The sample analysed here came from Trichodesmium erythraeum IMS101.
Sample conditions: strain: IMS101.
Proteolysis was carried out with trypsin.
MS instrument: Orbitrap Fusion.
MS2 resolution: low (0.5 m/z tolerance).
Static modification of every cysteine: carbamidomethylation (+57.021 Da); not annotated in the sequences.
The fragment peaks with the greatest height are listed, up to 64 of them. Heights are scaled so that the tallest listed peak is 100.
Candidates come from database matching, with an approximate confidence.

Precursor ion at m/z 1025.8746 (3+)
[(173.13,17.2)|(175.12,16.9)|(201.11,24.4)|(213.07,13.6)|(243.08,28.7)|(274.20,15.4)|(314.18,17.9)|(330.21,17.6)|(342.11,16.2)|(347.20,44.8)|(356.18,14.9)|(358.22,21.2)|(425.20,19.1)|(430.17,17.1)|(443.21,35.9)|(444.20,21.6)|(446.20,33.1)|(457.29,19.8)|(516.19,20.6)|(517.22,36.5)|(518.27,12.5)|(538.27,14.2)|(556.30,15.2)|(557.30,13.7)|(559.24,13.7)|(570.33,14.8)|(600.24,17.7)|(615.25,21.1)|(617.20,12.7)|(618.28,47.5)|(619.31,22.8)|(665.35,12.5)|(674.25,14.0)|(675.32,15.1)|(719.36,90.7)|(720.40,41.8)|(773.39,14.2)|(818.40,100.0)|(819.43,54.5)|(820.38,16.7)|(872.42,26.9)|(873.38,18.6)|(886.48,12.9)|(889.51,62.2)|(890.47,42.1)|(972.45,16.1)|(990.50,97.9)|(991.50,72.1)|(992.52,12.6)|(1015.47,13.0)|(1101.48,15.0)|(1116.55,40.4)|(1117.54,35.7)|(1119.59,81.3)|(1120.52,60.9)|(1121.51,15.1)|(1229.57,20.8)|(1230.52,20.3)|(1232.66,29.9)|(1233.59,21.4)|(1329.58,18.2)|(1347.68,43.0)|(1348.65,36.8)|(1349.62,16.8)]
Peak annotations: 818.40 (y8); 990.50 (y10); 719.36 (y7); 1119.59 (y11); 991.50 (y10 iso1); 889.51 (y9); 1120.52 (y11 iso1); 819.43 (y8 iso1); 618.28 (y6); 347.20 (y3); 1347.68 (y13); 890.47 (y9 iso1); 720.40 (y7 iso1); 1116.55 (b11); 1348.65 (y13 iso1); 517.22 (y5); 443.21 (b4); 1117.54 (b11 iso1); 446.20 (y4); 1232.66 (y12); 872.42 (b9); 201.11 (b2); 619.31 (y6 iso1); 1233.59 (y12 iso1); 1229.57 (b12); 1230.52 (b12 iso1); 425.20 (b4-18); 873.38 (b9 iso1); 1329.58 (y13-18); 314.18 (b3); 600.24 (y6-18); 330.21 (y3-17); 173.13 (a2); 175.12 (y1); 556.30 (b5); 1101.48 (y11-18); 538.27 (b5-18); 518.27 (y5 iso1)
Top hit: TVLELGGSDPFIVLESADLETAVTTAVTAR, 0.99
Chemical formula: C135H223N33O48
Intensity explained: 77%
From protein: Aldehyde dehydrogenase (Tery_1926, Q113Z3)
Location: 225-254
Species: Trichodesmium erythraeum
Neutral mass: 3074.602 Da
Order not fixed by the main ion series: T1-V2, G6-D9, P10-F11, V13-A17, T28-A29